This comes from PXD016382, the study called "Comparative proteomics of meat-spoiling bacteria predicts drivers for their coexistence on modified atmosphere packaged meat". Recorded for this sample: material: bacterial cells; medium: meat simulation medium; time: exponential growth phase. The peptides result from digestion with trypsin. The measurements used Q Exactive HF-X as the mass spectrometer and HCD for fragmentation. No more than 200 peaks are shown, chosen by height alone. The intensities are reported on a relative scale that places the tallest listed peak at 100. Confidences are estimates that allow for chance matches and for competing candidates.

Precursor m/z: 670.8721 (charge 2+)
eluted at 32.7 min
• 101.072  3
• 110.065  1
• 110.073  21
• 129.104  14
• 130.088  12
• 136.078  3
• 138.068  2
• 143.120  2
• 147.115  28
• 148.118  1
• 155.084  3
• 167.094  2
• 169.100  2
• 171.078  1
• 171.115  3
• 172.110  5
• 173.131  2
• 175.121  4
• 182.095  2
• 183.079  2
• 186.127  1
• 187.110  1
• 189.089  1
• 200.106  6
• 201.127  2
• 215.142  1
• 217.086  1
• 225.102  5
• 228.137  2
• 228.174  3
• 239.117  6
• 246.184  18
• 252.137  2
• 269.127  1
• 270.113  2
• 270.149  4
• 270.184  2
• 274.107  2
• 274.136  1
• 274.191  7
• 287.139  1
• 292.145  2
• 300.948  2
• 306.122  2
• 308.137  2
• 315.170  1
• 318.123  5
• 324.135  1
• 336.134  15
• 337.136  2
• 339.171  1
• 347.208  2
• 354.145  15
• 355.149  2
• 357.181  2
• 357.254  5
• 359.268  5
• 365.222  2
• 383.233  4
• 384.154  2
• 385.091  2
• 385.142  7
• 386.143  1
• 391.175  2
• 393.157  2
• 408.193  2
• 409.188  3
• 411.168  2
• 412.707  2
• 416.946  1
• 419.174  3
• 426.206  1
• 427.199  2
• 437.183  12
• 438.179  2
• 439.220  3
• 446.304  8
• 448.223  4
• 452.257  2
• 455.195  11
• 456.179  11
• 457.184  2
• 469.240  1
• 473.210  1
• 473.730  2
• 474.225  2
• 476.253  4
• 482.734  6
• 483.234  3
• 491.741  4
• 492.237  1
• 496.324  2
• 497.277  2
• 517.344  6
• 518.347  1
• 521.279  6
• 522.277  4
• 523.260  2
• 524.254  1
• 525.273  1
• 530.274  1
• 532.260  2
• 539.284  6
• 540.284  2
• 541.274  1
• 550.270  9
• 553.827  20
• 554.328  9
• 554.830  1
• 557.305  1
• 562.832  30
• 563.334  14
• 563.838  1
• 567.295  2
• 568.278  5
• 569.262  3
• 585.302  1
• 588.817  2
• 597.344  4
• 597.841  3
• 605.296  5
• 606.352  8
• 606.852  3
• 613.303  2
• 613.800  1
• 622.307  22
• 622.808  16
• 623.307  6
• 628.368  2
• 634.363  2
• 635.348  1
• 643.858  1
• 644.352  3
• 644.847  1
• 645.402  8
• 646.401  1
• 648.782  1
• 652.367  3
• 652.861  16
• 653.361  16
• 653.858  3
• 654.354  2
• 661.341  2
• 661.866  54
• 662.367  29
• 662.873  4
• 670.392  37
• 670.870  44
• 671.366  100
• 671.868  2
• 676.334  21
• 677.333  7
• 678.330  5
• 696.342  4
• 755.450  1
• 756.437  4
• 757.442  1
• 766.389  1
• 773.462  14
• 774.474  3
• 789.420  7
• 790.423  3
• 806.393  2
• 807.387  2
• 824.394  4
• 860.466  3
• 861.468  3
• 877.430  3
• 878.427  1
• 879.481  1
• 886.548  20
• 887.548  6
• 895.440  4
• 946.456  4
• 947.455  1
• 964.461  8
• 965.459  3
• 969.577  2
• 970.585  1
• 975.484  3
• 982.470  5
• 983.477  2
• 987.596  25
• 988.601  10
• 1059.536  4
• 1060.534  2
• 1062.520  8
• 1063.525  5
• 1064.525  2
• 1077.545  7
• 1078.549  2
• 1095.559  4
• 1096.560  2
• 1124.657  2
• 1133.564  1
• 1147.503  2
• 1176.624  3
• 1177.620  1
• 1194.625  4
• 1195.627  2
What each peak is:
147.115: y(1)
246.184: y(2)
359.268: y(3)
446.304: y(4)
517.344: y(5)
645.402: y(6)
773.462: y(7)
886.548: y(8)
987.596: y(9)
1124.657: y(10)
562.832: y(10)^2
606.352: y(11)^2
217.086: b(2)
354.145: b(3)
455.195: b(4)
568.278: b(5)
696.342: b(6)
824.394: b(7)
412.707: b(7)^2
895.440: b(8)
448.223: b(8)^2
982.470: b(9)
491.741: b(9)^2
1095.559: b(10)
1194.625: b(11)
129.104: y(1)-H2O
130.088: y(1)-NH3
228.174: y(2)-H2O
755.450: y(7)-H2O
756.437: y(7)-NH3
969.577: y(9)-H2O
553.827: y(10)-H2O^2
597.344: y(11)-H2O^2
336.134: b(3)-H2O
437.183: b(4)-H2O
550.270: b(5)-H2O
806.393: b(7)-H2O
877.430: b(8)-H2O
439.220: b(8)-H2O^2
964.461: b(9)-H2O
482.734: b(9)-H2O^2
1077.545: b(10)-H2O
1176.624: b(11)-H2O
588.817: b(11)-H2O^2
189.089: a(2)
427.199: a(4)
540.284: a(5)
661.866: precursor-H2O^2
670.870: precursor^2
172.110: int(QA-CO)
173.131: int(SL-CO)
200.106: int(QA)
201.127: int(SL)
215.142: int(TL)
225.102: int(SH)
239.117: int(HT)
269.127: int(QAS-H2O)
287.139: int(QAS)
101.072: Imm-Q
110.073: Imm-H
148.118: y(1) isotope
337.136: b(3)-H2O isotope
355.149: b(3) isotope
483.234: b(9)-H2O^2 isotope
492.237: b(9)^2 isotope
518.347: y(5) isotope
554.328: y(10)-H2O^2 isotope
554.830: y(10)-H2O^2 2nd isotope
563.334: y(10)^2 isotope
563.838: y(10)^2 2nd isotope
597.841: y(11)-H2O^2 isotope
606.852: y(11)^2 isotope
646.401: y(6) isotope
662.367: precursor-H2O^2 isotope
662.873: precursor-H2O^2 2nd isotope
757.442: y(7)-NH3 isotope
878.427: b(8)-H2O isotope
887.548: y(8) isotope
965.459: b(9)-H2O isotope
970.585: y(9)-H2O isotope
983.477: b(9) isotope
988.601: y(9) isotope
1078.549: b(10)-H2O isotope
1096.560: b(10) isotope
1177.620: b(11)-H2O isotope
1195.627: b(11) isotope
Assignment: ESHTLQQASLVK
Estimated confidence: 99%
Lower-ranked matches: none
Chemical formula: C57H97N17O20; Calculated monoisotopic mass: 1339.7096 Da; Mass error: +15.0 ppm; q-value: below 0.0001; From protein: Alpha/beta hydrolase (C122C_1185, A0A9Q3XU73); Measured neutral mass: 1339.730 Da; Stretches of unproven order: none